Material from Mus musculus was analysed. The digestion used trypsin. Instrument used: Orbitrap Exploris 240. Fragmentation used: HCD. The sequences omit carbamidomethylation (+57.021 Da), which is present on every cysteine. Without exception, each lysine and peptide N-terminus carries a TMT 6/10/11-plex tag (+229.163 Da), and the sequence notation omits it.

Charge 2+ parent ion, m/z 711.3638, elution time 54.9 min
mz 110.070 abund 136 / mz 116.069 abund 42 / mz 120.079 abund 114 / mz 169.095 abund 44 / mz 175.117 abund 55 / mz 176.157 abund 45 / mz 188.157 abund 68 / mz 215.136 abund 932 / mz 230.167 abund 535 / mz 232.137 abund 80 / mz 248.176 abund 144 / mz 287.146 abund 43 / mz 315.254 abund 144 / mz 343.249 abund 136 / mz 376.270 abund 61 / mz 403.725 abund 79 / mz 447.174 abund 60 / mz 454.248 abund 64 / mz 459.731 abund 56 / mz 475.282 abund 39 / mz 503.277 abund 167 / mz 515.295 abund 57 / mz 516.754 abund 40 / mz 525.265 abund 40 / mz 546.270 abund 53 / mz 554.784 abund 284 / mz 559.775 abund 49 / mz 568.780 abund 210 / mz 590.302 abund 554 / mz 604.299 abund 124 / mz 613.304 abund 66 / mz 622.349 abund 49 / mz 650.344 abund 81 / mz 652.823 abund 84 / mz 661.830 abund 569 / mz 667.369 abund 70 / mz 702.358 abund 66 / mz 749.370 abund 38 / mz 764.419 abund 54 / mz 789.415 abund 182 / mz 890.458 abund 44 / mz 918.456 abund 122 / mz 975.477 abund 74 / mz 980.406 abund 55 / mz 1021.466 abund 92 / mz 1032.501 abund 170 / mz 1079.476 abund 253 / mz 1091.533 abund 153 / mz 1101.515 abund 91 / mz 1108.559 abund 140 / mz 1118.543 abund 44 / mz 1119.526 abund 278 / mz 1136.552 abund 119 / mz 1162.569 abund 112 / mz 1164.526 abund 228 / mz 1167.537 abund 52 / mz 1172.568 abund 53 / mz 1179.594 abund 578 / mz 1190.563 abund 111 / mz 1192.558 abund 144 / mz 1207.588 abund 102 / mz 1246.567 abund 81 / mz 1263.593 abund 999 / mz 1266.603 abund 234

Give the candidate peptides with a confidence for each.
LCFREGGSAPV
Match probability: 0.99
Not ruled out: none

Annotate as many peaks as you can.
120.079 → immonium F
215.136 → y2
230.167 → whole tag
315.254 → a1
343.249 → b1
459.731 → b5-NH3++
475.282 → a2
503.277 → b2
516.754 → b7-NH3++
525.265 → b7++
559.775 → b8-H2O++
568.780 → b8++
604.299 → b9++
622.349 → a3
650.344 → b3
652.823 → b10++
702.358 → p-H2O++
789.415 → b4-NH3
918.456 → b5-NH3
975.477 → b6-NH3
1032.501 → b7-NH3
1079.476 → y10
1108.559 → a8
1118.543 → b8-H2O
1119.526 → b8-NH3
1136.552 → b8
1179.594 → a9
1190.563 → b9-NH3
1207.588 → b9

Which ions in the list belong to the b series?
b1, b2, b3, b7, b8, b9 and b10.